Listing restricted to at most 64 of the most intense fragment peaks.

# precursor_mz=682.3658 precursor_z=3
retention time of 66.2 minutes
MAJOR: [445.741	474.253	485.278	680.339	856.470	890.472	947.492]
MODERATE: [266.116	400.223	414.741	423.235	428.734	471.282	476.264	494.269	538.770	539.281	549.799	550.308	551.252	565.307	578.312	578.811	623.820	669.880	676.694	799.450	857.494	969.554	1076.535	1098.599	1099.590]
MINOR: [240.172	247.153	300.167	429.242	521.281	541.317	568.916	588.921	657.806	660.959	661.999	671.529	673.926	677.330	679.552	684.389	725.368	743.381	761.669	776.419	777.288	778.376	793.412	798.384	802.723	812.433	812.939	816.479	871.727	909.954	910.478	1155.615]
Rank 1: LIRDVW[Oxidation]GIEGPIDAAFTR - 70%; alternatively none of these - 30%
Neutral mass: 2044.076 Da
Interpreted peaks: {"400.223": "b6 2+", "423.235": "y3", "428.734": "b7 2+", "445.741": "y8 2+", "474.253": "y9 2+", "476.264": "y4-H2O", "485.278": "b8 2+", "494.269": "y4", "538.770": "y10 2+", "549.799": "b9 2+", "565.307": "y5", "578.312": "b10 2+", "578.811": "b10 2+ M+1", "623.820": "y12 2+", "676.694": "parent-NH3 3+", "680.339": "y6", "776.419": "b14 2+", "793.412": "y7", "799.450": "b6", "856.470": "b7", "890.472": "y8", "909.954": "y16 2+", "947.492": "y9", "969.554": "b8", "1076.535": "y10", "1098.599": "b9", "1155.615": "b10"}

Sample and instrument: The analysed material came from Bos taurus. Conditions of this sample: material: feces; setting: rewilded free-ranging herd, forest and coastal foraging; extract: microbial cell protein, in-gel tryptic digest. Peptides were produced with trypsin as the protease. The experiment used timsTOF Pro as its mass spectrometer.